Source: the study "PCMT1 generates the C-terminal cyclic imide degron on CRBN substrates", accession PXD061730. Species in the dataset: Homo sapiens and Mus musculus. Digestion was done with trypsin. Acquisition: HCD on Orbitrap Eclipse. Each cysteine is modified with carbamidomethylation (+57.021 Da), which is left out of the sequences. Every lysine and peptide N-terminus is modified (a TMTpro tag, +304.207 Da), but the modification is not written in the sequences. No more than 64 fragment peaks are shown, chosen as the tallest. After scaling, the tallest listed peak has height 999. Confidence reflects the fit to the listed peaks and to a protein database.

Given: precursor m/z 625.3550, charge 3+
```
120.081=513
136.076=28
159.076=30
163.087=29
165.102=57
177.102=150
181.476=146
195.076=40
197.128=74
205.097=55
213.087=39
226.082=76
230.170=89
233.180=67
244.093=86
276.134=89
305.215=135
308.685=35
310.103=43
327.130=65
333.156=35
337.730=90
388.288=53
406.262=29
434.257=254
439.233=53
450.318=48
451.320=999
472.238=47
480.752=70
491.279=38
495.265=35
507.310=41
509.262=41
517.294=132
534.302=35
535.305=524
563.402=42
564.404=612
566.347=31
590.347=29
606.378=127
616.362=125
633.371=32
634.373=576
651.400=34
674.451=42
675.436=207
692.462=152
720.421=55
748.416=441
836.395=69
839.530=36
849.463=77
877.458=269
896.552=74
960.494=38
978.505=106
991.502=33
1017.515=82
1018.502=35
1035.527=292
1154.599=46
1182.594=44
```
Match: ETVNETGFQLK, near certain, 99%
Calculated mass: 1873.0442 Da; Mass error: -0.6 ppm; Explained intensity: 82%; Backbone bonds with an ion: 10 of 10; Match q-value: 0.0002; Observed mass: 1873.043 Da
Labelled peaks:
```
120.081=513 (Imm-F)
136.076=28 (?)
159.076=30 (int TG)
163.087=29 (?)
165.102=57 (?)
177.102=150 (int GF-CO)
181.476=146 (?)
195.076=40 (?)
197.128=74 (?)
205.097=55 (int GF)
213.087=39 (?)
226.082=76 (int NE-H2O)
230.170=89 (?)
233.180=67 (?)
244.093=86 (int NE)
276.134=89 (int FQ)
305.215=135 (intact tag)
308.685=35 (?)
310.103=43 (?)
327.130=65 (?)
333.156=35 (int GFQ)
337.730=90 (?)
388.288=53 (?)
406.262=29 (a1)
434.257=254 (b1)
439.233=53 (?)
450.318=48 (?)
451.320=999 (y1)
472.238=47 (?)
480.752=70 (?)
491.279=38 (?)
495.265=35 (?)
507.310=41 (a2)
509.262=41 (?)
517.294=132 (b2-H2O)
534.302=35 (?)
535.305=524 (b2)
563.402=42 (?)
564.404=612 (y2)
566.347=31 (?)
590.347=29 (?)
606.378=127 (a3)
616.362=125 (b3-H2O)
633.371=32 (?)
634.373=576 (b3)
651.400=34 (?)
674.451=42 (y3-H2O)
675.436=207 (y3-NH3)
692.462=152 (y3)
720.421=55 (a4)
748.416=441 (b4)
836.395=69 (?)
839.530=36 (y4)
849.463=77 (a5)
877.458=269 (b5)
896.552=74 (y5)
960.494=38 (b6-H2O)
978.505=106 (b6)
991.502=33 (?)
1017.515=82 (b7-H2O)
1018.502=35 (b7-NH3)
1035.527=292 (b7)
1154.599=46 (a8)
1182.594=44 (b8)
```